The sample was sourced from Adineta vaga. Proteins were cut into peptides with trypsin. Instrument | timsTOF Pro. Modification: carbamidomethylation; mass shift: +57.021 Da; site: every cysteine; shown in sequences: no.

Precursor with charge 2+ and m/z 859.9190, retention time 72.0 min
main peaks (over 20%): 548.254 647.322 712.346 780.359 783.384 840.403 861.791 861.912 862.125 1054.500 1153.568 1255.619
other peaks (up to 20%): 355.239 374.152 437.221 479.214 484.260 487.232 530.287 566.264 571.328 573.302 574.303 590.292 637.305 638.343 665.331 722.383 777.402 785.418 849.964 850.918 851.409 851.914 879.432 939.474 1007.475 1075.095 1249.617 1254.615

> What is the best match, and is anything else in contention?
LGMYTVDVGAPQLSMH
Assignment confidence: 99%

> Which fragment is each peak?
mz,ion
374.152,y3
479.214,int. YTVD
487.232,y4
548.254,b5-H2O
566.264,b5
647.322,b6-H2O
665.331,b6
712.346,y6
780.359,b7
783.384,y7
840.403,y8
850.918,parent-H2O 2+
851.409,parent-NH3 2+
851.914,parent-NH3 2+ M+1
879.432,b8
939.474,y9
1054.500,y10
1153.568,y11
1254.615,y12
1255.619,y12 M+1